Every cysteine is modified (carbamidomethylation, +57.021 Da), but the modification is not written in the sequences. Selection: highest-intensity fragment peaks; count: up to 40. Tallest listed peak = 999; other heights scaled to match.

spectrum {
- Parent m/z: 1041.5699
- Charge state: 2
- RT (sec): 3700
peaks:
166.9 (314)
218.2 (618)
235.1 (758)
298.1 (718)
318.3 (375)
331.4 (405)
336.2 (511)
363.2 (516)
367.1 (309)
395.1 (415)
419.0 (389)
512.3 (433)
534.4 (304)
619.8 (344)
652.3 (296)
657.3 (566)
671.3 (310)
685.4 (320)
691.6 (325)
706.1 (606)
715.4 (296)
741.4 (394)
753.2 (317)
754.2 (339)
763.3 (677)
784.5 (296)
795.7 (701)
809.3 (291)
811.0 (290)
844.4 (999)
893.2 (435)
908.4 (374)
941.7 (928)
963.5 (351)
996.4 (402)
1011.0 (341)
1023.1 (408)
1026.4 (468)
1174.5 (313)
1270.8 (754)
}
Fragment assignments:
  235.1 b2
  1270.8 y12
  218.2 y2
  657.3 b6-H2O
  336.2 b3
  331.4 y3
  996.4 b9
  318.3 b3-H2O
  753.2 y14(2+)
  671.3 y6
  784.5 a7
  809.3 y15(2+)
  811.0 b15-H2O(2+)
Best match: SFTELPHLAGTEQNLLLAK [secure]
Chemical formula: C94H152N24O29
Intensity explained: 32%
Bonds covered: 9 of 18
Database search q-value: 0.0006
Neutral mass: 2081.125 Da
Stretches of unproven order: S1-F2, P6-H7, L8-A9, G10-Q13, N14-L16, A18-K19

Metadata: Sample: Sus scrofa domesticus. Experimental condition: strain: Duroc; material: seminal plasma extracellular vesicles; method: nano-LC C18, Orbitrap Fusion Lumos, positive mode, data-dependent acquisition. Protein cleavage by trypsin. Fragmentation method: HCD. Fragment m/z values are accurate only to about 0.5.